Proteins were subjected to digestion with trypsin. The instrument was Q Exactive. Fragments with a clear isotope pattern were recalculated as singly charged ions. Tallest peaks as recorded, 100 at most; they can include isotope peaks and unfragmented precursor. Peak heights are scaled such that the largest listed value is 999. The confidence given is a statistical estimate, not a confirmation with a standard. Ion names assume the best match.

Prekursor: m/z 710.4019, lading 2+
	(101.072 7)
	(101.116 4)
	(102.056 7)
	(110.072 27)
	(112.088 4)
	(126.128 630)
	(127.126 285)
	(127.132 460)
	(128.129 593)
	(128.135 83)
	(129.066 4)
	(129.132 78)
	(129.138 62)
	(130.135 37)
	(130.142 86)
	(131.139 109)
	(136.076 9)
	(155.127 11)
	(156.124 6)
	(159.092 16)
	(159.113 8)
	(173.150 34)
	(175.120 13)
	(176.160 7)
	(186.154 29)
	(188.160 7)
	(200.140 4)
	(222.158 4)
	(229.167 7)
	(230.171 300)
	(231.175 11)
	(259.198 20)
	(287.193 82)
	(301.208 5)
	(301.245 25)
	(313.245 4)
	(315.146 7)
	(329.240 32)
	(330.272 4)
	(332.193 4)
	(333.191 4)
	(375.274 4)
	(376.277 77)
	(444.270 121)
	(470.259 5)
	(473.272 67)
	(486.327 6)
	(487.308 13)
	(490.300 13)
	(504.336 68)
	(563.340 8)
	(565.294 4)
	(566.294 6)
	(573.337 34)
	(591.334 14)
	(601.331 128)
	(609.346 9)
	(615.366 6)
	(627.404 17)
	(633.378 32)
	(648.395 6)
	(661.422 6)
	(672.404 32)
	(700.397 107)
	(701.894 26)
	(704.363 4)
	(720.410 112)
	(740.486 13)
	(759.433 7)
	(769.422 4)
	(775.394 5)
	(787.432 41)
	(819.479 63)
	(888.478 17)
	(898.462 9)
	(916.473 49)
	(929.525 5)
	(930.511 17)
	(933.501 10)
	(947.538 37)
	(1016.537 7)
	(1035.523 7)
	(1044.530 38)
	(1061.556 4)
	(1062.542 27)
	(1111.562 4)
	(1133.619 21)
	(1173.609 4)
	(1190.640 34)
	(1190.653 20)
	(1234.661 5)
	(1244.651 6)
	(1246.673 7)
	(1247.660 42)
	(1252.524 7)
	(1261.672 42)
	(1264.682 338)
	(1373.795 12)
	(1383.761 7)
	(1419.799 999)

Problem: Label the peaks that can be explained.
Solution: 376.277: y1 +K(tmt); 504.336: y2 +Q; 633.378: y3 +E; 720.410: y4 +S; 819.479: y5 +V; 947.538: y6 +Q; 1133.619: y7 +W; 287.193: b1 +(tmt)-G; 473.272: b2 +W; 601.331: b3 +Q; 700.397: b4 +V; 787.432: b5 +S; 916.473: b6 +E; 1044.530: b7 +Q; 486.327: y2-H2O; 487.308: y2-NH3; 615.366: y3-H2O; 929.525: y6-H2O; 930.511: y6-NH3; 769.422: b5-H2O; 898.462: b6-H2O; 259.198: a1; 573.337: a3; 672.404: a4; 759.433: a5; 888.478: a6; 1016.537: a7; 701.894: parent-NH3 2+; 1419.799: parent; 101.072: immonium Q; 102.056: immonium E; 159.092: immonium W; 230.171: whole tag; 126.128: reporter ion; 127.126: reporter ion; 127.132: reporter ion; 128.129: reporter ion; 128.135: reporter ion; 129.132: reporter ion; 129.138: reporter ion; 130.135: reporter ion; 130.142: reporter ion; 131.139: reporter ion; 231.175: whole tag M+1

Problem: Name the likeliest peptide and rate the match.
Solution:
1. (tmt)-GWQVSEQK(tmt) (very strong, 99%)

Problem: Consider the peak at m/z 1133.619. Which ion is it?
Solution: m/z 1133.619 is identified as y7, representing the last 7 residues (WQVSEQK), charge 1+.

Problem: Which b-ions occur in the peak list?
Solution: b1, b2, b3, b4, b5, b6 and b7.

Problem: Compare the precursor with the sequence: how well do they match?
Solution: The computed m/z is 710.4035; the error is therefore -2.2 ppm.

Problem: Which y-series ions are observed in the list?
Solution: y1, y2, y3, y4, y5, y6 and y7.